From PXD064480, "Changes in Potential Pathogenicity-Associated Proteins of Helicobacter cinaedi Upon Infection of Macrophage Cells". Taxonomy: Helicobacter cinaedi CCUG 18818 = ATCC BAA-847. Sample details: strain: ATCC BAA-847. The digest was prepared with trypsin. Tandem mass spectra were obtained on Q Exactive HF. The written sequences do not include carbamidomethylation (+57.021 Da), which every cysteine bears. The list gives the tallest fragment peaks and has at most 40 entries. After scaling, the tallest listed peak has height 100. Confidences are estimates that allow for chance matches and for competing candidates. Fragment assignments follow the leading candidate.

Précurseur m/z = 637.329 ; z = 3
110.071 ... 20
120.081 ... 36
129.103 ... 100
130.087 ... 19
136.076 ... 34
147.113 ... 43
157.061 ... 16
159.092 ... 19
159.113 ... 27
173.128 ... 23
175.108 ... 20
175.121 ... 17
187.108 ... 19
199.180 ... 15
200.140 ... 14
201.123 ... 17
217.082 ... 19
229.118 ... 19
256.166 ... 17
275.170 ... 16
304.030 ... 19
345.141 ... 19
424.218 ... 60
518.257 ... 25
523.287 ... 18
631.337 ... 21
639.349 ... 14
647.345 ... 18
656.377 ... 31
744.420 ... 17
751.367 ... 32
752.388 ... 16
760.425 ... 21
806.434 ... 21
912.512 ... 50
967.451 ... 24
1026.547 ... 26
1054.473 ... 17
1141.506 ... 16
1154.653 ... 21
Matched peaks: y1-H2O 129.103, y1-NH3 130.087, imm(Y) 136.076, y1 147.113, imm(W) 159.092, y4 424.218, y5 523.287, b5-NH3 639.349, b5 656.377, y7 751.367, y9 967.451, y10 1054.473, y11 1141.506
Peptide candidates:
1) WKVEIISSSENNVGGYK - high
Formula: C85H132N22O28; Monoisotopic mass: 1908.9581 Da; Matched intensity: 43%; Bonds covered: 8 of 16; Source protein: Peptide chain release factor 1 (prfA, A0AAI8MMM7); Species: Helicobacter cinaedi